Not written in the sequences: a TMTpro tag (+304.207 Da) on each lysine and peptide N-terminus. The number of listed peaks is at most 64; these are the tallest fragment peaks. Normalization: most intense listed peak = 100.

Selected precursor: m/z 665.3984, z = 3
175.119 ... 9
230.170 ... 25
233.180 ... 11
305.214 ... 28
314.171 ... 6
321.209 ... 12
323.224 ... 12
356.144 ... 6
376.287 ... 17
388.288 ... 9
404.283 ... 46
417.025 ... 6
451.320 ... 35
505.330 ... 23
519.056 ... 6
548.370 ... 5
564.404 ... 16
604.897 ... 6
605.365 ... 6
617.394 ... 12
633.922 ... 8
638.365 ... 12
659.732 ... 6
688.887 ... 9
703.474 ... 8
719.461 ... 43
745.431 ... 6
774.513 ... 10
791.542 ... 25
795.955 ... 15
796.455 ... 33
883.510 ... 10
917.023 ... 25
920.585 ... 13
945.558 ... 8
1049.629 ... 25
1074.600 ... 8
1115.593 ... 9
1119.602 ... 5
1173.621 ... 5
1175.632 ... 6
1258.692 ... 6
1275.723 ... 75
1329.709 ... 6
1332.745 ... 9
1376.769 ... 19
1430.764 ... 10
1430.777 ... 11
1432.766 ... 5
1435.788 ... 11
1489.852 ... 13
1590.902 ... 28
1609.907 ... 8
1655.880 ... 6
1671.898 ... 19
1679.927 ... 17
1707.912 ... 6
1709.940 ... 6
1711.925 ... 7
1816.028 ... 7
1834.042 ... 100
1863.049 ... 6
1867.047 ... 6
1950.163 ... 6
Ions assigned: y1 +K 451.320, y2 +L 564.404, y4 +AR 791.542, y5 +E 920.585, y6 +E 1049.629, y8 +PE 1275.723, y8++ 638.365, y9 +T 1376.769, y9++ 688.887, y10 +L 1489.852, y10++ 745.431, y11 +T 1590.902, y11++ 795.955, b1 +V 404.283, b2 +T 505.330, b4 +LT 719.461, b6 +PE 945.558, b7 +E 1074.600, b10 +EAR 1430.777, y3-NH3 703.474, y4-NH3 774.513, y8-NH3 1258.692, a1 376.287, int. PEE 356.144, whole tag 305.214
Proposed sequence: VTLTPEEEARLK (very high)
Modified residues: only the fixed ones | Share of listed intensity explained: 52% | Bonds covered: 9 of 11 | Source protein: L-lactate dehydrogenase A chain (Ldha, P06151) | Species: Mus musculus | Precursor neutral mass: 1993.173 Da | Residues whose order the peaks leave open: P5-E6, A9-R10

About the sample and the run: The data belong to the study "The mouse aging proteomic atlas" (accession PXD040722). In terms of species, the sample is from Mus musculus. Conditions of this sample: strain: C57BL/6J; genotype: wild type; mixed in run: ages 6, 15, 24 and 30 months. The enzyme used for digestion was trypsin. MS instrument: Orbitrap Fusion Lumos.